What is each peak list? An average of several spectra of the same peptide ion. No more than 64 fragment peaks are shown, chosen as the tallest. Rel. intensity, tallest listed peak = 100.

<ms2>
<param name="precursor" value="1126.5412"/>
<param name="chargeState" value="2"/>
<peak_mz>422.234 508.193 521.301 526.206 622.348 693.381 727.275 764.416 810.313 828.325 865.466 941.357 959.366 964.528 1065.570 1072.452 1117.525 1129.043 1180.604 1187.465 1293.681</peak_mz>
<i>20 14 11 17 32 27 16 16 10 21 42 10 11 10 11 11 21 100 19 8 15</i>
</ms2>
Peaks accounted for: 422.234: y3, 508.193: b5-H2O, 521.301: y4, 526.206: b5, 622.348: y5, 693.381: y6, 727.275: b7, 764.416: y7, 810.313: b8-H2O, 828.325: b8, 865.466: y8, 941.357: b9-H2O, 959.366: b9, 964.528: y9, 1065.570: y10, 1072.452: b10, 1117.525: precursor-H2O^2, 1180.604: y11, 1187.465: b11, 1293.681: y12
Assignment: SSSYTSNTMLDTVTAATVQFK
Probability correct: 0.99
PTMs: none; Molecular formula: C96H154N24O36S; Share of listed intensity explained: 77%; Bond coverage: 13 of 20

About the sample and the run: The sample analysed here came from Zea mays. The method of fragmentation was CID.